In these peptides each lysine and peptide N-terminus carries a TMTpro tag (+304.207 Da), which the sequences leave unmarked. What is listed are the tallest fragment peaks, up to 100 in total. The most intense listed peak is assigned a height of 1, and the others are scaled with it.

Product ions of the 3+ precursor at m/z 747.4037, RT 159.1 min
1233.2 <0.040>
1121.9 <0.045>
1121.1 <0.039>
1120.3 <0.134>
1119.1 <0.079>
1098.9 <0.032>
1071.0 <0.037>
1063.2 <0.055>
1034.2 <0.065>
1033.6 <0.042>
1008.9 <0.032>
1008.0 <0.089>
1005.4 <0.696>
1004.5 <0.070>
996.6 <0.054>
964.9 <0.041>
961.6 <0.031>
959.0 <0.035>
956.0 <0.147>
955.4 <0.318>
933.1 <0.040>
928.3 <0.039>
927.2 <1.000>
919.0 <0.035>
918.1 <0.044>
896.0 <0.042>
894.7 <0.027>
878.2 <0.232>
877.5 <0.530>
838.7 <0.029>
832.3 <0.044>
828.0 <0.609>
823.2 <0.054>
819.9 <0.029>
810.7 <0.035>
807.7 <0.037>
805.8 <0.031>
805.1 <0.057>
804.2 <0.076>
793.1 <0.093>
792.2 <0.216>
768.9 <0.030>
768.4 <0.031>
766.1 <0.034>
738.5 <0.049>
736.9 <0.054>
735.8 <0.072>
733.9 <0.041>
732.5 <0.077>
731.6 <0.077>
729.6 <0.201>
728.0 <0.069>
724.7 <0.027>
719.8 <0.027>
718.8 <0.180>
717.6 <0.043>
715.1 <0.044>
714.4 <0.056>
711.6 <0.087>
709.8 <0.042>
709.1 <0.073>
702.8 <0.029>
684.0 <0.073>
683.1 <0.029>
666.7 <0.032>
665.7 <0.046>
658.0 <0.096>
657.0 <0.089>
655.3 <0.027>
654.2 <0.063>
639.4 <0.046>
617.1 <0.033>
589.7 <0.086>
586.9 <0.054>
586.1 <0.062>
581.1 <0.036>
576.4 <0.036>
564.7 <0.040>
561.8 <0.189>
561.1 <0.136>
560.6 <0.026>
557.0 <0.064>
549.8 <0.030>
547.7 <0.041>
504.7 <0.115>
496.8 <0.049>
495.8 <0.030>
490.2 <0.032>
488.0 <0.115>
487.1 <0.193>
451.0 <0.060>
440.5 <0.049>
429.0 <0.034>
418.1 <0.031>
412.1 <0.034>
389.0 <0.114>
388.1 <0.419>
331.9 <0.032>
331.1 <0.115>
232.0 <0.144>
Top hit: LYQNGQIGEEFAVVGVGR (strong)
Error: -1.3 ppm; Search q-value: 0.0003; Residues whose order the peaks leave open: Q3-N4, G5-Q6, I7-G8, G17-R18
Annotation:
m/z 232.0: y2
m/z 331.1: y3
m/z 388.1: y4
m/z 389.0: y4 iso1
m/z 418.1: b1
m/z 487.1: y5
m/z 504.7: b6^2
m/z 581.1: b2
m/z 586.1: y6
m/z 589.7: b8^2
m/z 657.0: y7
m/z 718.8: b10^2
m/z 792.2: b11^2
m/z 804.2: y8
m/z 823.2: b4
m/z 828.0: b12^2
m/z 877.5: b13^2
m/z 927.2: b14^2
m/z 955.4: b15^2
m/z 1005.4: b16^2

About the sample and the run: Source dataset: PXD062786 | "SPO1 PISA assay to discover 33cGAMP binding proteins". Sampled organism(s): Bacillus phage SPO1. Recorded for this sample: material: phage-infected cell lysate; extract: soluble protein after heat treatment (PISA); multiplexed conditions: buffer control, 3′3′-cGAMP 200 µM, 3′3′-cGG 200 µM; heat gradient 48–58 °C. The digest was prepared with trypsin. Which instrument and fragmentation? Orbitrap Eclipse and CID. Expect fragment mass errors of up to 0.5 m/z.